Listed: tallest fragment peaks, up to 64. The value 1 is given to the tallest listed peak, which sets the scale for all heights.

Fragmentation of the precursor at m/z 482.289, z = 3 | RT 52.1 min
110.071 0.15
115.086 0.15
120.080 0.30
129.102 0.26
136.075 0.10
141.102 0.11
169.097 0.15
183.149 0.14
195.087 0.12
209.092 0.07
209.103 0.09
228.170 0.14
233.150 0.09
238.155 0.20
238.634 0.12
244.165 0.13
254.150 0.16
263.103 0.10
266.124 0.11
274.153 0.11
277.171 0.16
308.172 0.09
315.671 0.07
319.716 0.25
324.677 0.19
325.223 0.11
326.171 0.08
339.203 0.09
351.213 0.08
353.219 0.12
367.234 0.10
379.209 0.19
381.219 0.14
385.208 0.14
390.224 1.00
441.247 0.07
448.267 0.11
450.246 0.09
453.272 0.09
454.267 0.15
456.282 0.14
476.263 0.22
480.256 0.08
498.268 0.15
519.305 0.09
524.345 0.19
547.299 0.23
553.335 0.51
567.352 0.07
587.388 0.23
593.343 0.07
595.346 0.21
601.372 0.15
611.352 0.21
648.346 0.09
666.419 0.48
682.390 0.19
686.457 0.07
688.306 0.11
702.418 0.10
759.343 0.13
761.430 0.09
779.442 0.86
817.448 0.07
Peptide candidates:
1) VKVEPIPAIGHATL | 0.99
Chemical formula: C67H113N17O18; Theoretical neutral mass: 1443.8449 Da; Explained intensity: 57%; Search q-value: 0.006; From protein: Forkhead box protein K2 (FOXK2, Q01167); Taxon: Homo sapiens; Precursor neutral mass: 1443.845 Da; Specificity: one end was not made by the enzyme; Stretches of unproven order: V1-K2, V3-E4, H11-A12, T13-L14
Identified fragments:
  233.150 y2
  441.247 y4
  498.268 y5
  611.352 y6
  682.390 y7
  779.442 y8
  390.224 y8^2
  228.170 b2
  456.282 b4
  553.335 b5
  277.171 b5^2
  666.419 b6
  480.256 y5-H2O
  593.343 y6-H2O
  761.430 y8-H2O
  381.219 y8-H2O^2
  141.102 internal PA-CO
  169.097 internal PA
  195.087 internal GH
  209.103 internal HA
  266.124 internal GHA
  308.172 internal IGH
  326.171 internal VEP
  339.203 internal PAIG
  379.209 internal AIGH
  454.267 internal KVEP
  476.263 internal PAIGH
  547.299 internal PAIGHA
  110.071 H immonium

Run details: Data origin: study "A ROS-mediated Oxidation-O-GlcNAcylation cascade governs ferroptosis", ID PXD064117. The sample under study is from Homo sapiens. Experimental condition: material: immunoprecipitated FOXK2 protein; extract: FOXK2 immunoprecipitation, S-Trap digest. Digest: trypsin. The spectra come from Orbitrap Fusion Lumos, and fragmentation was by HCD.